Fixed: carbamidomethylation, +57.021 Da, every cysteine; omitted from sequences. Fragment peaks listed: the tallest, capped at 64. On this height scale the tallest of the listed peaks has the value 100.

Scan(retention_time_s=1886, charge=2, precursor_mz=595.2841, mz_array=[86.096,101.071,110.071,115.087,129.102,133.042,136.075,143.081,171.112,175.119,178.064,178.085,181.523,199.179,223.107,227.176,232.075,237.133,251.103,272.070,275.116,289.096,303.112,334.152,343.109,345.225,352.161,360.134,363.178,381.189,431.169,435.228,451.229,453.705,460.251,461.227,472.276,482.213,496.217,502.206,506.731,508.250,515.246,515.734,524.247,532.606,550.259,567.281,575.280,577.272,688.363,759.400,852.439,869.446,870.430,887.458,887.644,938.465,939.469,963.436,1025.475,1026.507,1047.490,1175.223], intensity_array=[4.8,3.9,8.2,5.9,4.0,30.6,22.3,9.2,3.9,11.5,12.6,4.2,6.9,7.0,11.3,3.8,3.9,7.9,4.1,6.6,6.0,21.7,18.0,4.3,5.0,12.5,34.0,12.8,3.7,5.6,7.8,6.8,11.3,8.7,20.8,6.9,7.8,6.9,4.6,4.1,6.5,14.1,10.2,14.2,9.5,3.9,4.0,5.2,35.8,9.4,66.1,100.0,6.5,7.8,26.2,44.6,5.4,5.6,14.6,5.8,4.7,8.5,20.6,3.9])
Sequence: AACQALDDAVR (0.99)
Mods: only the fixed ones | Molecular formula: C47H80N16O18S | Calculated mass: 1188.5557 Da | Mass error: -1.7 ppm | Bond coverage: 8 of 10 | From protein: Protein phosphatase 2C domain-containing protein (TGME49_202610, S8GEE0) | Residues: 531-541 | Protein's organism: Toxoplasma gondii | Stretches of unproven order: A9-V10
Interpreted peaks: 759.400 y7 | 688.363 y6 | 887.458 y8 | 575.280 y5 | 133.042 imm(C(cam)) | 870.430 y8-NH3 | 289.096 internal-CQ | 460.251 y4 | 1047.490 y9 | 303.112 b3 | 515.734 y9-NH3^2 | 360.134 internal-ACQ | 345.225 y3 | 175.119 y1 | 515.246 y9-H2O^2 | 524.247 y9^2 | 143.081 b2 | 431.169 b4 | 869.446 y8-H2O | 435.228 y8-H2O^2 | 275.116 a3 | 115.087 a2 | 86.096 imm(L/I) | 502.206 b5 | 232.075 internal-AC | 101.071 imm(Q) | 171.112 internal-AV

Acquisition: The sample was prepared from Toxoplasma gondii ME49. Sample conditions: strain: ME49; extract: in-gel tryptic digest. Proteins were subjected to digestion with trypsin. The measurements were made on Orbitrap Eclipse.